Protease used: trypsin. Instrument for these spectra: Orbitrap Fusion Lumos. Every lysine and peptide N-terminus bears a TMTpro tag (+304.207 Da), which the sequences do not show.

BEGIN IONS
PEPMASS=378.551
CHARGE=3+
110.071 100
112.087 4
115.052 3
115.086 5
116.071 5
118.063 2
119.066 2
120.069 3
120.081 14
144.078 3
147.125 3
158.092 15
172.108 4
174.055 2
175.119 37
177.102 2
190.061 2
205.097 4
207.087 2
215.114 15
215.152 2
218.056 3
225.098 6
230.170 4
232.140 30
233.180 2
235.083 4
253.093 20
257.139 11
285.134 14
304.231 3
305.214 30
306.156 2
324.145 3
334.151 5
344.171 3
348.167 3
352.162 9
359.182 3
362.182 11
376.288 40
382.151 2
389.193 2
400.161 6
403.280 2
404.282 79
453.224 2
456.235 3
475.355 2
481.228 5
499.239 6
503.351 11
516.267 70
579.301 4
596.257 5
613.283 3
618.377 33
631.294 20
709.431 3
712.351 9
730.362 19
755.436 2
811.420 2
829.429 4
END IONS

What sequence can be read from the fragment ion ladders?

The precursor m/z of 378.551 at charge 3+ translates to a neutral mass of 1132.631 Da.

y series | from C-terminus | start H2O + H+ (19.018):
y1 175.119: +156.101 = R
y2 232.140: +57.021 = G
y4 516.267: +284.127 = a gap, perhaps F + H
y5 631.294: +115.027 = D
y6 730.362: +99.068 = V
From the end of the y ladder to the whole peptide (MH+): 403.28 = V with the terminal +304.21

Starting from a proton (1.007), the b series reads from the N-terminus:
b1 404.282: +403.275 = V with the terminal +304.21
b2 503.351: +99.069 = V
b3 618.377: +115.026 = D
b4 755.436: +137.059 = H
Last b -> MH+ - H2O (whole peptide): 360.19 = residues left unassigned

b 755.436 plus y 232.140 differs from the neutral mass plus two protons by 147.07 = F

Spectrum assigned to VVDHFGR (calc. 1132.631 Da).

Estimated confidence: 0.99
Peak annotations:
mz,ion
110.071,Imm-H
112.087,Imm-R-NH3
120.081,Imm-F
158.092,y1-NH3
175.119,y1
177.102,FG-CO internal
205.097,FG internal
215.114,y2-NH3
225.098,DH-CO internal
232.140,y2
253.093,DH internal
257.139,HF-CO internal
285.134,HF internal
305.214,whole tag
352.162,VDH internal
362.182,y3-NH3
376.288,a1
400.161,DHF internal
404.282,b1
475.355,a2
499.239,y4-NH3
503.351,b2
516.267,y4
613.283,y5-H2O
618.377,b3
631.294,y5
712.351,y6-H2O
730.362,y6
755.436,b4